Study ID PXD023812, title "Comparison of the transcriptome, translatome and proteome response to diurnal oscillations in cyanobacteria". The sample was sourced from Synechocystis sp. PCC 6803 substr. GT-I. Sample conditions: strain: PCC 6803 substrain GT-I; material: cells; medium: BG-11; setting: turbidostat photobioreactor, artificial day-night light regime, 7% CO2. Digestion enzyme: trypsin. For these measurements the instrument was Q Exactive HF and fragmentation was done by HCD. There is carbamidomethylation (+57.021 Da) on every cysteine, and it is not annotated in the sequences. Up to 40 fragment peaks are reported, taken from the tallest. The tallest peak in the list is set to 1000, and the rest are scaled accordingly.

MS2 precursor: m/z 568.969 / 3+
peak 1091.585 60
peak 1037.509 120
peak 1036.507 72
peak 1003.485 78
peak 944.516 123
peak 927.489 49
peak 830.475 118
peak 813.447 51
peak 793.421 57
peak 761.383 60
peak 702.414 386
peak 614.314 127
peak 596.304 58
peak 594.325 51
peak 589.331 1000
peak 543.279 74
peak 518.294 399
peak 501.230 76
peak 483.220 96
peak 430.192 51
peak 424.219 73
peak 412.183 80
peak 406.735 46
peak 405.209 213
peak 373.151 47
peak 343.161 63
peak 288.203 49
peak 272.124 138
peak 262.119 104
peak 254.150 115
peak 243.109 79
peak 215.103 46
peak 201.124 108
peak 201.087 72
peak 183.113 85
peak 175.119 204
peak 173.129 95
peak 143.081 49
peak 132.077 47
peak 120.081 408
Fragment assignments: 120.08 imm F | 143.08 internal AA | 173.13 a2 | 175.12 y1 | 183.11 b2-18 | 201.09 internal AE | 201.12 b2 | 243.11 internal NQ | 254.15 b3-18 | 262.12 internal FN | 272.12 internal AAE | 343.16 internal AAEA | 405.21 y3 | 406.74 y7-18^2 | 518.29 y4 | 543.28 b6 | 589.33 y5 | 596.30 b7-18 | 614.31 b7 | 702.41 y6 | 761.38 b8 | 813.45 y7-17 | 830.48 y7 | 927.49 y8-17 | 944.52 y8 | 1003.49 b10 | 1091.59 y9
Candidates: {"LSAAEAAFNQLALTER": 0.99}
Mods: none
Elemental formula: C74H121N21O25
From protein: Protein FLAP1 homolog A (flpA, P74433)
Location: 209-224
Species: Synechocystis sp.
Measured neutral mass: 1703.885 Da
Residues the ladder does not order: L1-S2, A3-A6, T14-E15